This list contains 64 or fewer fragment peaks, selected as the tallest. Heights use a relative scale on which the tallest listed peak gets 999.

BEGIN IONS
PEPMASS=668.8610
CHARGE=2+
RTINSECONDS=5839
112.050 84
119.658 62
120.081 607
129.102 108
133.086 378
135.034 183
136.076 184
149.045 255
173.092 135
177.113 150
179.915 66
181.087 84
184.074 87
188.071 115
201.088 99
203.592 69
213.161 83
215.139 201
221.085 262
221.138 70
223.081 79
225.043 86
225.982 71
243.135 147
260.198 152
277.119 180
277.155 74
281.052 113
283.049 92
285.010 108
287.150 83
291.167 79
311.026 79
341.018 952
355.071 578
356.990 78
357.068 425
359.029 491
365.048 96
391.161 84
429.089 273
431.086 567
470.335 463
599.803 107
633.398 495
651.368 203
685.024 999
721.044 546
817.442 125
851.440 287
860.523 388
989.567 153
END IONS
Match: EAFENIYPILK (very high)
Elemental formula: C64H97N13O18
Calculated mass: 1335.7075 Da
Intensity explained: 24%
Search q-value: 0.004
Precursor neutral mass: 1335.707 Da
Residues whose order the peaks leave open: E1-A2, N5-I6, P8-I9, L10-K11
Assignments:
- 120.081: immonium F
- 633.398: y(5)
- 470.335: y(4)
- 860.523: y(7)
- 136.076: immonium Y
- 989.567: y(8)
- 260.198: y(2)
- 173.092: a(2)
- 129.102: y(1)-18
- 201.088: b(2)
- 391.161: internal FEN

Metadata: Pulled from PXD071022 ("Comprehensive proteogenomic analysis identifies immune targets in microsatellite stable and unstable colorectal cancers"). The specimen is from Homo sapiens. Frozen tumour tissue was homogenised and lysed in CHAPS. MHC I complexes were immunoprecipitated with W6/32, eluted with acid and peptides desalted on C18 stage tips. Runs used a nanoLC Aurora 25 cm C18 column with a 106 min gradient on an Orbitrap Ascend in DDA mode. Recorded for this sample: material: primary tumor tissue (colon); clinical group: colorectal adenocarcinoma; extract: HLA class I peptides (W6/32 immunoprecipitation). The peptides were not produced by a protease digestion step. Acquired on Orbitrap Ascend.